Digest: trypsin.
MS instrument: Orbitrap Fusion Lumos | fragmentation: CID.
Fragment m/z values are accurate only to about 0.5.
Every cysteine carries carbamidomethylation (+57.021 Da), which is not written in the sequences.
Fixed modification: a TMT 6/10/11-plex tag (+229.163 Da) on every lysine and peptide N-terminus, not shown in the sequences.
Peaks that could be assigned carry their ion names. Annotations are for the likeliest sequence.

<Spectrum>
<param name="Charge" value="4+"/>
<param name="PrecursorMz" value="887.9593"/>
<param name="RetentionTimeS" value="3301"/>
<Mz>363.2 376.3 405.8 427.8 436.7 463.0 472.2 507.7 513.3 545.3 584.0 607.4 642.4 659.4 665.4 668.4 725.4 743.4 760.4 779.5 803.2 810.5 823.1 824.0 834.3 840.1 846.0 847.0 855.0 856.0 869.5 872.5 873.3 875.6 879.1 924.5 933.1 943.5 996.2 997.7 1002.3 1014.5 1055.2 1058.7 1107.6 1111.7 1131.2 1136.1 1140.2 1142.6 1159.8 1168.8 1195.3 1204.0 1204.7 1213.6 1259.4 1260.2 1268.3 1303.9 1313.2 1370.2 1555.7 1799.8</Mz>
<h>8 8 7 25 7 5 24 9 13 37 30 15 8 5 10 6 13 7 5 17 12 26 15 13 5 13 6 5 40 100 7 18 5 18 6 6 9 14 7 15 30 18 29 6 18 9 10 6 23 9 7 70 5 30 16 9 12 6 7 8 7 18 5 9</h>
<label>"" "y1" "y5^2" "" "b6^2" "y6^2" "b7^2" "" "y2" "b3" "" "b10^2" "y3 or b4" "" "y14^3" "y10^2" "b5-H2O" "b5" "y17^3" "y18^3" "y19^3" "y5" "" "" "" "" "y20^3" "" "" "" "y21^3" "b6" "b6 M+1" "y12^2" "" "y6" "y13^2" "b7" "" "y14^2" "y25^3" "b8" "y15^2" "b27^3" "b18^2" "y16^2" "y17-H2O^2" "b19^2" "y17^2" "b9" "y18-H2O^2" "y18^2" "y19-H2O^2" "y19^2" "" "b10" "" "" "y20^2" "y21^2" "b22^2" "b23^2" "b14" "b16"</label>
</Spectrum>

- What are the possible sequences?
  TVDPTEAAQAGGLDEDGKGPEQNPAEHK
Confidence in the match: firm, 99%

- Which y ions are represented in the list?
  y1, y2, y5, y6, y10, y12, y13, y14, y15, y16, y17, y18, y19, y20, y21 and y25.

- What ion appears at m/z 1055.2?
  m/z 1055.2 is due to y15^2, that is, the last 15 residues (DEDGKGPEQNPAEHK), charge 2+.